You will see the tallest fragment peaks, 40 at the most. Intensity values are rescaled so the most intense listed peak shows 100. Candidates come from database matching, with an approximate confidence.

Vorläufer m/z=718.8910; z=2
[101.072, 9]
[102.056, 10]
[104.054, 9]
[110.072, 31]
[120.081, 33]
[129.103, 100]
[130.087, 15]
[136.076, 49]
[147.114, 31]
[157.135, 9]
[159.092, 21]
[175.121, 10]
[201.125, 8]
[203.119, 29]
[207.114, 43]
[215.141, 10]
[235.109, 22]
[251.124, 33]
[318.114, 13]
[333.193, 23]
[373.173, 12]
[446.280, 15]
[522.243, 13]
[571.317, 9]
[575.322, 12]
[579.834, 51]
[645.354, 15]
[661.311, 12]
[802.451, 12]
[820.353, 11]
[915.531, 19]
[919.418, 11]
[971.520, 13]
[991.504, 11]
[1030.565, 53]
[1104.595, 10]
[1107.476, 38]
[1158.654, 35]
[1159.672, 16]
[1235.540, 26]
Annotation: 147.114: y1 +K, 333.193: y2 +W, 446.280: y3 +L, 575.322: y4 +E, 802.451: y6 +NI, 915.531: y7 +L, 1030.565: y8 +D, 1158.654: y9 +K, 579.834: y9 2+, 645.354: y10 2+ +M, 522.243: b4, 991.504: b8, 129.103: y1-H2O, 130.087: y1-NH3, 571.317: y9-NH3 2+, 251.124: a2, 102.056: imm(E), 104.054: imm(M), 120.081: imm(F), 159.092: imm(W)
Peptide call: FMKDLNIELWK, near certain
Modified residues: none; Precursor error: +9.8 ppm; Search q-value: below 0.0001; Source protein: Glutamate-ammonia ligase (DEACI_1898, A0A8S0WND1); Taxon: Acididesulfobacillus acetoxydans; Measured neutral mass: 1435.767 Da; Order taken from the database: N6-I7

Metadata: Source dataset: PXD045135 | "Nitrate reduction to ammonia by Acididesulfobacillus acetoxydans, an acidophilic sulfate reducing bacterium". Species sampled: Acididesulfobacillus acetoxydans. Recorded for this sample: strain: DSM 29876; material: cells; medium: anoxic basal medium with glycerol and yeast extract; time: mid-exponential phase; treatment: nitrate as electron acceptor (20 mM nitrate). Enzyme: trypsin. Measured on Orbitrap Exploris 480 (HCD).